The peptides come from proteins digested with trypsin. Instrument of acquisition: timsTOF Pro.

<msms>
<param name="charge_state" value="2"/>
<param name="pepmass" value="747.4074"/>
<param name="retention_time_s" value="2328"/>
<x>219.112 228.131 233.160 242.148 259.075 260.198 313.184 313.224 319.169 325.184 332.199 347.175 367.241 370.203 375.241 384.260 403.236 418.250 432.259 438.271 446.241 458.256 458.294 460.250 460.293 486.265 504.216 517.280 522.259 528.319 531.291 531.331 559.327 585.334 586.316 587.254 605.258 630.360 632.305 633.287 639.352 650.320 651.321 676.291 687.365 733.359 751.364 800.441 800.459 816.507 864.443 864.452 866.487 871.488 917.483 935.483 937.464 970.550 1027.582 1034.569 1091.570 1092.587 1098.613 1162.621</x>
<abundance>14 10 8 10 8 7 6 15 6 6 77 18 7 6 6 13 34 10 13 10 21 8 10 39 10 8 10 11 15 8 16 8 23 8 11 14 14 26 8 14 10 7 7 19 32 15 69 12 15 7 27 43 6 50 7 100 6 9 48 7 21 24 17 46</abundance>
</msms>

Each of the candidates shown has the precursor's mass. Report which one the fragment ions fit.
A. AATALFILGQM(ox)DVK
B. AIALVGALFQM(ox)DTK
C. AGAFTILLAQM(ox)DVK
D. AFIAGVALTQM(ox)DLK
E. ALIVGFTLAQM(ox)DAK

D fits best.

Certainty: very strong
Peak labels: y2 +LK (260.198) | y4 +M(ox)D (522.259) | y5 +Q (650.320) | y6 +T (751.364) | y7 +L (864.452) | y8 +A (935.483) | y9 +V (1034.569) | y10 +G (1091.570) | y11 +A (1162.621) | b2 +AF (219.112) | b3 +I (332.199) | b4 +A (403.236) | b5 +G (460.250) | b6 +V (559.327) | b7 +A (630.360) | y5-H2O (632.305) | y5-NH3 (633.287) | y6-CH4SO (687.365) | y6-H2O (733.359) | y7-CH4SO (800.459) | y8-CH4SO (871.488) | y8-H2O (917.483) | y10-CH4SO (1027.582) | y11-CH4SO (1098.613) | a4 (375.241) | a5 (432.259) | a6 (531.331) | IAG internal (242.148) | QM(ox)DL internal (504.216)